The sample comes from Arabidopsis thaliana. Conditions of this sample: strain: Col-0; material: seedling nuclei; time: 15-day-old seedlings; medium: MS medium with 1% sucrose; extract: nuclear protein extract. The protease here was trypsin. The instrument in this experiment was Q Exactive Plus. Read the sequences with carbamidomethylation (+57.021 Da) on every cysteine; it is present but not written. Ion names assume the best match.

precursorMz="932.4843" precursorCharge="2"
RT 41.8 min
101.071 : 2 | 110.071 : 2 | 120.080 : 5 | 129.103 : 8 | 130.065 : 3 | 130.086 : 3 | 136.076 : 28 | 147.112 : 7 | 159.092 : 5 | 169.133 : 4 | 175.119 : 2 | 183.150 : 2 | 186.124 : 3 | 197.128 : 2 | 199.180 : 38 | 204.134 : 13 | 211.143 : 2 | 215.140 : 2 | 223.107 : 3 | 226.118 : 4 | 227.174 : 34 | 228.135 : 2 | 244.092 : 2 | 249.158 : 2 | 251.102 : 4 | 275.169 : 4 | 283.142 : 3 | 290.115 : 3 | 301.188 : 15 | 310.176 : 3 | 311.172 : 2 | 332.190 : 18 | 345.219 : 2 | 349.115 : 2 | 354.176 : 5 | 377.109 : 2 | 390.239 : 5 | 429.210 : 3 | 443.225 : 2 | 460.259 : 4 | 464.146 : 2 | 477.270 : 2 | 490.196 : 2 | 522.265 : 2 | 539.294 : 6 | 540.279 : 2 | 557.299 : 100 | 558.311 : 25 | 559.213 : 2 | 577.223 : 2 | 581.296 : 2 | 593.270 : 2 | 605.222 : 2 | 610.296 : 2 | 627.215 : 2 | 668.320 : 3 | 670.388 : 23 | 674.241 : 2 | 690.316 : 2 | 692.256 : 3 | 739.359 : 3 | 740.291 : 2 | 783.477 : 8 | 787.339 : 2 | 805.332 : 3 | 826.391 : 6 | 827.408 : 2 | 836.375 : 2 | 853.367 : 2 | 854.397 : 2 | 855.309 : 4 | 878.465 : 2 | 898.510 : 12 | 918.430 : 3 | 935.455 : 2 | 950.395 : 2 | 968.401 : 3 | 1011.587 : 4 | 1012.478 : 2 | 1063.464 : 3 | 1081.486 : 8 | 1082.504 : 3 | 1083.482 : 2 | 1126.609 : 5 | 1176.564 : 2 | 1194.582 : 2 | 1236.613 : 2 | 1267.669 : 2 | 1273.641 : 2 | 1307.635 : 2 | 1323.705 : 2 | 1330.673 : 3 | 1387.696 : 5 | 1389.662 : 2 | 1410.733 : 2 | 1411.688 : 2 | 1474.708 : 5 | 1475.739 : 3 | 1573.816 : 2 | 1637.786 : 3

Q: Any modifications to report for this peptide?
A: Yes, it is modified: oxidation on M7.

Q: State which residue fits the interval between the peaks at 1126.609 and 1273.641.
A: Gap 147.032: methionine (M) with oxidation, residue mass 147.035.

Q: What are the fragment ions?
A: 557.299: y6 | 199.180: a2 | 227.174: b2 | 136.076: immonium Y | 670.388: y7 | 332.190: y4 | 204.134: y2 | 898.510: y9 | 129.103: y1-H2O | 783.477: y8 | 1081.486: b10 | 147.112: y1 | 1387.696: y14 | 390.239: b3 | 1126.609: y11 | 354.176: internal PQGA | 1474.708: y15 | 251.102: internal YS | 1011.587: y10 | 275.169: y3 | 226.118: internal PQ | 460.259: y5 | 223.107: internal YS-CO | 283.142: internal PQG | 130.086: y1-NH3 | 186.124: y2-H2O | 1330.673: y13 | 1637.786: y16 | 1063.464: b10-H2O | 1194.582: b11 | 853.367: b8 | 443.225: y5-NH3 | 540.279: y6-NH3 | 101.071: immonium Q | 349.115: internal SGGM(+15.99) | 211.143: internal LP | 477.270: b4 | 1307.635: b12 | 1176.564: b11-H2O | 183.150: internal LP-CO | 1273.641: y12

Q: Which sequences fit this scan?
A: IIYSGGM(+15.99)DLDILPQGAGK
P(correct): 0.99